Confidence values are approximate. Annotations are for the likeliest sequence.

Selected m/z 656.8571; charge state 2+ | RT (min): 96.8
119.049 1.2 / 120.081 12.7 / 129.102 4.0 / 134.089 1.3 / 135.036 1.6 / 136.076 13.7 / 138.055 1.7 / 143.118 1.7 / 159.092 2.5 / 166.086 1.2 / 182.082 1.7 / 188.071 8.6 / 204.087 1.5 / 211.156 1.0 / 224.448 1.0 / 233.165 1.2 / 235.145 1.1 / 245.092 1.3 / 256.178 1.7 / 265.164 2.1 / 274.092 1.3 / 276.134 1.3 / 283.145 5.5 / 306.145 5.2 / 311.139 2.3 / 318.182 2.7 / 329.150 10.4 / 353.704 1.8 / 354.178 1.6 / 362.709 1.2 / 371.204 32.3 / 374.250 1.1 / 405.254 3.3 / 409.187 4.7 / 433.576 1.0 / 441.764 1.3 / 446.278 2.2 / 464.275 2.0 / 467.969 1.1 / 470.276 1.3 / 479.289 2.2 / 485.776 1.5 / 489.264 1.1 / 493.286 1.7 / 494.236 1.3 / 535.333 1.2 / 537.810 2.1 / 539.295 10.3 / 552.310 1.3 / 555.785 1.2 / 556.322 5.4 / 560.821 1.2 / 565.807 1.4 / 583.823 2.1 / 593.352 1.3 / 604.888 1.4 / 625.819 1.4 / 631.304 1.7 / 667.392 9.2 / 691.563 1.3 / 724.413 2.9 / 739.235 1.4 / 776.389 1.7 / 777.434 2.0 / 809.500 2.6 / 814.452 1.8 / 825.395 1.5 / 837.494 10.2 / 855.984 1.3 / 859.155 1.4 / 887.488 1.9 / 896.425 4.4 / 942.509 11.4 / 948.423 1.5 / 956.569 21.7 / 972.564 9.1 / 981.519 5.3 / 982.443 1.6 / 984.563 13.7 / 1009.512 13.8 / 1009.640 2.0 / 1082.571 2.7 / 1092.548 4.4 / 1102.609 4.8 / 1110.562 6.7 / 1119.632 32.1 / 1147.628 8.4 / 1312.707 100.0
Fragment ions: y1 = 166.086, y2 = 329.150, y8 = 942.509, b2 = 256.178, b3 = 371.204, b5 = 539.295, b6 = 667.392, b7 = 724.413, b7++ = 362.709, b8 = 837.494, b9 = 984.563, b10 = 1147.628, y2-H2O = 311.139, b3-NH3 = 354.178, b7-H2O++ = 353.704, b10-NH3++ = 565.807, a8 = 809.500, a9 = 956.569, a10 = 1119.632, prec = 1312.707, internal GLF = 318.182, internal KGLF = 446.278, immonium F = 120.081, immonium Y = 136.076
Suggested sequence: RVDPAKGLFYF (confident)
PTMs: none; Calculated monoisotopic mass: 1311.6976 Da; Precursor error: +1.6 ppm; Matched intensity: 66%; Bonds covered: 8 of 10; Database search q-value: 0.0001; Protein's organism: Homo sapiens

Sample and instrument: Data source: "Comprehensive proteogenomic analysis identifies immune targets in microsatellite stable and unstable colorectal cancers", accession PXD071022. The sample was obtained from Homo sapiens. Sample details: material: primary tumor tissue (colon); clinical group: colorectal adenocarcinoma; extract: HLA class I peptides (W6/32 immunoprecipitation). Data were acquired on peptides that had not been treated with a protease. Mass spectrometer used: Orbitrap Ascend.